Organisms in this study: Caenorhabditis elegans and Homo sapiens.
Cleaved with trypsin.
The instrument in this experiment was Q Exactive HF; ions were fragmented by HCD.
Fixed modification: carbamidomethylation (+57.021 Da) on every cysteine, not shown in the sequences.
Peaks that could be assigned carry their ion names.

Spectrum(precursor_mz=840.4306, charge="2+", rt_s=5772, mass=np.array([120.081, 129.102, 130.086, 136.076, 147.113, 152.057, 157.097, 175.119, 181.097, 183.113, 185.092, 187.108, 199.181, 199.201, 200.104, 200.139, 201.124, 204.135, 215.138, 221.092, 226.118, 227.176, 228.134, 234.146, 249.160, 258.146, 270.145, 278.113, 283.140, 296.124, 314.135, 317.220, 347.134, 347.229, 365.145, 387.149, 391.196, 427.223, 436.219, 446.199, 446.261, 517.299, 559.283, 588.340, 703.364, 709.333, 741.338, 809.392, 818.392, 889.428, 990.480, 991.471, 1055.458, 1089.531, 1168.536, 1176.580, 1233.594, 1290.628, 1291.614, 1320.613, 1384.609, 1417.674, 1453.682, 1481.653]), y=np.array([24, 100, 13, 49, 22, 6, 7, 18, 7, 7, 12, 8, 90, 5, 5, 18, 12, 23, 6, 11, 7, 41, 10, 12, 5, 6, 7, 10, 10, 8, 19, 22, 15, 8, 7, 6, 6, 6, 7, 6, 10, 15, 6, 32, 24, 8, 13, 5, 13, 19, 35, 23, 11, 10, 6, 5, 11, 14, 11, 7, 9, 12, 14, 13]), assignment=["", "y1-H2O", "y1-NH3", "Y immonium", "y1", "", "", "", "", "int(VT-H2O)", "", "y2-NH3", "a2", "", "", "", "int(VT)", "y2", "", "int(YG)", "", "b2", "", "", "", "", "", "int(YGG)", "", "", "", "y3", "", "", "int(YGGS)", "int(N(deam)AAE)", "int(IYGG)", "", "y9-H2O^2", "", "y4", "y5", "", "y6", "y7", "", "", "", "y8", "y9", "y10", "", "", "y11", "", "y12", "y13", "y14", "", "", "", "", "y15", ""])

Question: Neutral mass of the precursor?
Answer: Neutral mass: 1678.847 Da; formula: (m/z − 1.00728) × 2.

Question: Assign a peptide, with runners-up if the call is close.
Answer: IIYGGSVTADN(deam)AAELGK
Confidence: confident